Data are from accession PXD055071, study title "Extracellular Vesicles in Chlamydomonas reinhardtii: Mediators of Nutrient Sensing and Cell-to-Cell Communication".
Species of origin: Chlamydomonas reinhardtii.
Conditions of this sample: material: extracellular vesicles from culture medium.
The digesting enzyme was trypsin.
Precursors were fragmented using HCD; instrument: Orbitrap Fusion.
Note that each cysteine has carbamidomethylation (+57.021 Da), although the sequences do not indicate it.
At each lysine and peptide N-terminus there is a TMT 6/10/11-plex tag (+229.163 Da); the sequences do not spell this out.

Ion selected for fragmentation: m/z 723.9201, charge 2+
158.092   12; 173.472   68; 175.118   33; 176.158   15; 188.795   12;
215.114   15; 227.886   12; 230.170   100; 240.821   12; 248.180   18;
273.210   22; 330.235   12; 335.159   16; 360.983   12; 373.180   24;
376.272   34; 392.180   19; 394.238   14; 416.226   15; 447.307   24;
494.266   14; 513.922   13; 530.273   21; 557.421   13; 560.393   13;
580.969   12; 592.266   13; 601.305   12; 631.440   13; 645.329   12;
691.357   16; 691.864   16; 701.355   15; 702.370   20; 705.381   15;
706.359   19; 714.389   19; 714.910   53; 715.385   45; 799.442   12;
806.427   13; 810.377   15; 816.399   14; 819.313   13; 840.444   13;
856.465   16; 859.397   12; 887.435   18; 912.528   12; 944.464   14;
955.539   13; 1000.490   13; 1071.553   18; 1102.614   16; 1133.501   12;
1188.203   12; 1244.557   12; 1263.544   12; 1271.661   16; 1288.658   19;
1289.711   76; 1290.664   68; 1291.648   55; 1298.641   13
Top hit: DANAGSAAIAK
Estimated confidence: near certain, 99%
Modified residues: only the fixed ones
Molecular formula: C56[13C]8H109N15[15N]2O20
Theoretical neutral mass: 1445.8244 Da
Mass error: +0.9 ppm
Explained intensity: 24%
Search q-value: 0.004
Protein: Golgi apparatus protein 1 (CHLRE_12g512000v5, A0A2K3D2H8)
Residues: 70-80
Protein's organism: Chlamydomonas reinhardtii
Peak assignments: whole tag 230.170, y1+ 376.272, b2+ 416.226, y2+ 447.307, b3+ 530.273, y3+ 560.393, b4+ 601.305, prec-H2O++ 714.910, b7+ 816.399, b8+ 887.435, b10+ 1071.553